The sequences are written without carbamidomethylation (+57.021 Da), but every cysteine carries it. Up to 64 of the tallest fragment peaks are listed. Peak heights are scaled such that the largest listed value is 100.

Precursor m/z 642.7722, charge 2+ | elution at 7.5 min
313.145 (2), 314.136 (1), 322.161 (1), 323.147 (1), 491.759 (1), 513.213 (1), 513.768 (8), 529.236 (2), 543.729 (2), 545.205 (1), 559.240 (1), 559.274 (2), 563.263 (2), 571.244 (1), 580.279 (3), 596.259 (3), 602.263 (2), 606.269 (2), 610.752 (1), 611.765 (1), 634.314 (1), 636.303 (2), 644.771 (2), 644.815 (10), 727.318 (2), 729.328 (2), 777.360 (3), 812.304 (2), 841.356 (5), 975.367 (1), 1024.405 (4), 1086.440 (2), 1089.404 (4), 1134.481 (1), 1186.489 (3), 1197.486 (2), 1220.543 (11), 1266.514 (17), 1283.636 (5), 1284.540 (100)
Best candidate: PTNMNM(ox)NQYR
Posterior probability: 80%
Other contenders: another sequence or form (prob. 20%)
Precursor neutral mass: 1283.530 Da
Explained peaks: 313.145 = b3, 543.729 = y8^2+, 563.263 = y4-17, 580.279 = y4, 727.318 = y5, 777.360 = y6-64, 841.356 = y6, 1086.440 = y8, 1284.540 = parent

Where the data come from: Sample source (organism): Akkermansia muciniphila ATCC BAA-835. The sample: strain: ATCC BAA-835; treatment: monoculture; medium: BHI base medium; material: cell pellet; time: 24 h. The peptides result from digestion with trypsin. The spectra were recorded on timsTOF Pro.